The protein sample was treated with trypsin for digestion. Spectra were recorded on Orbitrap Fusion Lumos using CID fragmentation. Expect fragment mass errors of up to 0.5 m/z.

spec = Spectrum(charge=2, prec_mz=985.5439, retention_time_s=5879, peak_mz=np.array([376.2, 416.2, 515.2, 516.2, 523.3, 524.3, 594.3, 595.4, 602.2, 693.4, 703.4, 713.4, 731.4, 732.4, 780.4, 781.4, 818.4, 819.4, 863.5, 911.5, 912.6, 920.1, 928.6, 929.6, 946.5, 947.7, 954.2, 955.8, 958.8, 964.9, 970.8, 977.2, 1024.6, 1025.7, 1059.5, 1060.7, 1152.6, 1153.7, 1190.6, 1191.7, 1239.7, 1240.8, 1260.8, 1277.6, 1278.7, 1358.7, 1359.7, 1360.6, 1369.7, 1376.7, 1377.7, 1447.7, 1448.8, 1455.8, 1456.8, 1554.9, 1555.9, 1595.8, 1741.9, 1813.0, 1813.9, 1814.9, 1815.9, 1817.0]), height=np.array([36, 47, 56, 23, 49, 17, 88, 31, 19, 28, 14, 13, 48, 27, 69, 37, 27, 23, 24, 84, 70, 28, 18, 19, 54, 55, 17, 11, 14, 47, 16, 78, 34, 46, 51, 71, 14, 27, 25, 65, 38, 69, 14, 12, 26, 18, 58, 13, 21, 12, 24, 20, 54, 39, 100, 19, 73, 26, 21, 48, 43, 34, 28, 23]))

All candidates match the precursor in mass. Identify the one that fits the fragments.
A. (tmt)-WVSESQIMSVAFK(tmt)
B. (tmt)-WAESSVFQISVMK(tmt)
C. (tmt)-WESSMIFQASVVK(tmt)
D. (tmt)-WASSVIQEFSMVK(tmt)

(tmt)-WVSESQIMSVAFK(tmt), option A. A count of matched b and y ions gives 22 for A, 6 for B, 5 for C and 5 for D.

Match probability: 0.99
Marked peaks: y(1) at 376.2, b(1) at 416.2, b(2) at 515.2, b(2) iso1 at 516.2, y(2) at 523.3, y(2) iso1 at 524.3, y(3) at 594.3, y(3) iso1 at 595.4, b(3) at 602.2, y(4) at 693.4, a(4) at 703.4, b(4)-H2O at 713.4, b(4) at 731.4, b(4) iso1 at 732.4, y(5) at 780.4, y(5) iso1 at 781.4, b(5) at 818.4, y(6) at 911.5, b(6) at 946.5, y(7) at 1024.6, b(7) at 1059.5, y(8) at 1152.6, b(8) at 1190.6, y(9) at 1239.7, b(9) at 1277.6, b(10)-H2O at 1358.7, b(10)-NH3 at 1359.7, b(10)-NH3 iso1 at 1360.6, b(10) at 1376.7, b(11) at 1447.7, y(11) at 1455.8, y(12) at 1554.9